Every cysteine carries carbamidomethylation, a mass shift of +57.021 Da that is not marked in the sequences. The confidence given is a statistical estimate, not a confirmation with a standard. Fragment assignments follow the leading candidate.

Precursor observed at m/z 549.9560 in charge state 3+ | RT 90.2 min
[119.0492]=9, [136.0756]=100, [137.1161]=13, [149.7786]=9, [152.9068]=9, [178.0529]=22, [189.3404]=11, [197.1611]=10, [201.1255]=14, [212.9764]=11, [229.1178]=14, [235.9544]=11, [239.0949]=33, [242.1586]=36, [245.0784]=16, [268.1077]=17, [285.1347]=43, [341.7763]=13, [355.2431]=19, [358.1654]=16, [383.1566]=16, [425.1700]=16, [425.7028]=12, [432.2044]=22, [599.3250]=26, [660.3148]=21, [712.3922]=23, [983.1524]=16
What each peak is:
136.0756  imm(Y)
137.1161  y1-H2O
201.1255  internal-LS
229.1178  internal-ID
242.1586  y2
245.0784  internal-DE
285.1347  b2
355.2431  y3
432.2044  b3
660.3148  b5
712.3922  y6
Best candidate: FHFIDIYLDELSK(+8.01)
Assignment confidence: 99%
PTMs: a heavy SILAC label on K13
Chemical formula: C73[13C]6H114N14[15N]2O22
Theoretical neutral mass: 1646.8436 Da
Explained intensity: 55%
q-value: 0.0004
Source protein: Ribosomal RNA processing protein 1 homolog B (RRP1B, Q14684)
Residues: 166-178
Species: Homo sapiens
Neutral mass: 1646.846 Da
Order not fixed by the main ion series: F1-H2, I4-D5, I6-Y7, L8-E10, S12-K13

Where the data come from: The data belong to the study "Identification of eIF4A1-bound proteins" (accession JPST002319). Material from Homo sapiens was analysed. SILAC labelling (light naive, heavy SBP-eIF4A1); streptavidin pulldown from lysates; pulldowns pooled; LC-MS/MS on Q Exactive. Conditions of this sample: strain: HEK293; material: cells; extract: streptavidin pulldown; silac mix: light naive cells vs heavy SBP-tagged eIF4A1-expressing cells. Protein cleavage by trypsin. Tandem mass spectra were obtained on Q Exactive.